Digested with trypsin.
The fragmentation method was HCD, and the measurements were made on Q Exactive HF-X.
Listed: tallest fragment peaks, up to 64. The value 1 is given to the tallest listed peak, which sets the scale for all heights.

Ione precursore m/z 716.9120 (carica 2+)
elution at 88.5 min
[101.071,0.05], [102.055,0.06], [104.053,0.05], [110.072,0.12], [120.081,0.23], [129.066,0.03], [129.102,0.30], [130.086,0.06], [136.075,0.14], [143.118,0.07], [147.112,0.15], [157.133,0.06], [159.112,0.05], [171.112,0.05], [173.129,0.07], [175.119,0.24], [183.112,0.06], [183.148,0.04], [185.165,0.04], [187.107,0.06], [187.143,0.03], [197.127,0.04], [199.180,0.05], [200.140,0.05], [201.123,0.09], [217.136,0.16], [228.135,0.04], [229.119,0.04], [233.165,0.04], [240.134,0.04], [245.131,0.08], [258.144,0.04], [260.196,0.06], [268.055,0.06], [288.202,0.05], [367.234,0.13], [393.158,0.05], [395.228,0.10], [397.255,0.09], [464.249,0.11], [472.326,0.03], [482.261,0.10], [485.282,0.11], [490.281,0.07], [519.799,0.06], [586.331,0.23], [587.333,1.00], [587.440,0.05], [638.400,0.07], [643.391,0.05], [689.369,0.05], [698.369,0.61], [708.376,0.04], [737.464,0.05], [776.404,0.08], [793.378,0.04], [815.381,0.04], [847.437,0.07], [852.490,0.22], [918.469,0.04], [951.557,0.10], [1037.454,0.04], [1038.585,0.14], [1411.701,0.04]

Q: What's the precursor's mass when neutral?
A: 1431.809 Da. Working: subtract the proton mass 1.00728 from the m/z, then multiply by 2.

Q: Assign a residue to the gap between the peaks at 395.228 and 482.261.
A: The gap is 87.033, which matches serine (S), residue mass 87.032.

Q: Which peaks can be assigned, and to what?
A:
147.112  y1 +K
260.196  y2 +L
397.255  y3 +H
638.400  y5 +LQ
737.464  y6 +V
852.490  y7 +D
951.557  y8 +V
1038.585  y9 +S
519.799  y9^2
395.228  b4
482.261  b5 +S
129.102  y1-H2O
130.086  y1-NH3
464.249  b5-H2O
197.127  a2
367.234  a4
240.134  GLS-H2O internal
258.144  GLS internal
101.071  imm Q
110.072  imm H

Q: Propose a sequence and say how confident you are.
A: [Gln->pyro-Glu]-QLGLSVDVLQHLK
Estimated probability: 99%
Next best: -